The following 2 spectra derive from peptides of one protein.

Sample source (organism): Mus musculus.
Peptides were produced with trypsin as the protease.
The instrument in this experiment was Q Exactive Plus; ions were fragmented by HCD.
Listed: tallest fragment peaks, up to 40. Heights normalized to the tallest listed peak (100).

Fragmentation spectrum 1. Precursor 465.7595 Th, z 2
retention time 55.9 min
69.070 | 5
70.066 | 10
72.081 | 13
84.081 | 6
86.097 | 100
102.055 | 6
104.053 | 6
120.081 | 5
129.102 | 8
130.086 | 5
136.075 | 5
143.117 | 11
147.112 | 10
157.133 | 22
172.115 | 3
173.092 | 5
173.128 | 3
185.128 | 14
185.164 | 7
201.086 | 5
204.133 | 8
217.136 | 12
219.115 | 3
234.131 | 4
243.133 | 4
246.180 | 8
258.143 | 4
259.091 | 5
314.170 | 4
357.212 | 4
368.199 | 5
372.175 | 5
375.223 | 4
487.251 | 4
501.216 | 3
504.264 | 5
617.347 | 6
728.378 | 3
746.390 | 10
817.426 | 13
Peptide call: IAQ(+0.98)LEEVK [very high, 99%]
Ions assigned:
- Imm-L/I, 86.10
- a2, 157.13
- b2, 185.13
- Imm-V, 72.08
- y7, 817.43
- y1, 147.11
- y6, 746.39
- y1-H2O, 129.10
- y2, 246.18
- Imm-E, 102.06
- Imm-K-NH3, 84.08
- y5, 617.35
- AQ(+0.98)-CO internal, 173.09
- Q(+0.98)LE internal, 372.18
- y1-NH3, 130.09
- AQ(+0.98) internal, 201.09
- EE internal, 259.09
- y4, 504.26
- b3, 314.17
- y3-H2O, 357.21
- y3, 375.22
- Q(+0.98)L internal, 243.13
- y6-H2O, 728.38
- Q(+0.98)LEE internal, 501.22

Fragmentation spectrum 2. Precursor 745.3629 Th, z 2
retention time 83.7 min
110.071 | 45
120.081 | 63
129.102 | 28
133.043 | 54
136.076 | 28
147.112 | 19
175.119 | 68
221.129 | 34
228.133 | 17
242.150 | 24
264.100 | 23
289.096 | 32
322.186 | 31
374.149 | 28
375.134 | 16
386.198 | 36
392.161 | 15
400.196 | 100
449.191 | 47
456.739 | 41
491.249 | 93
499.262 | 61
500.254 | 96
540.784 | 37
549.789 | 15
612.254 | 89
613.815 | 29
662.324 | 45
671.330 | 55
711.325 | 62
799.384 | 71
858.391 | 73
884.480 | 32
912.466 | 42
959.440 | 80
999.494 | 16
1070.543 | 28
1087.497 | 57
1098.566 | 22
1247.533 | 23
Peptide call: NRLDYHISVQNM [very high, 99%]
Ions assigned:
- b6 2+, 400.20
- b8 2+, 500.25
- b8-H2O 2+, 491.25
- b6, 799.38
- b4, 499.26
- Imm-H, 110.07
- b5, 662.32
- b7, 912.47
- b7 2+, 456.74
- b9-H2O 2+, 540.78
- b10 2+, 613.82
- Imm-Y, 136.08
- y3-H2O, 374.15
- y2, 264.10
- b9, 1098.57
- VQ internal, 228.13
- y3-NH3, 375.13
- b8, 999.49
- b9 2+, 549.79
- y3, 392.16

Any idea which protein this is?
ATP synthase peripheral stalk subunit b, mitochondrial (Atp5pb, Q9CQQ7).

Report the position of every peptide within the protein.
IAQLEEVK (132-139), NRLDYHISVQNM (195-206).

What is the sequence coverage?
Of 256 residues, they cover 20 (8%).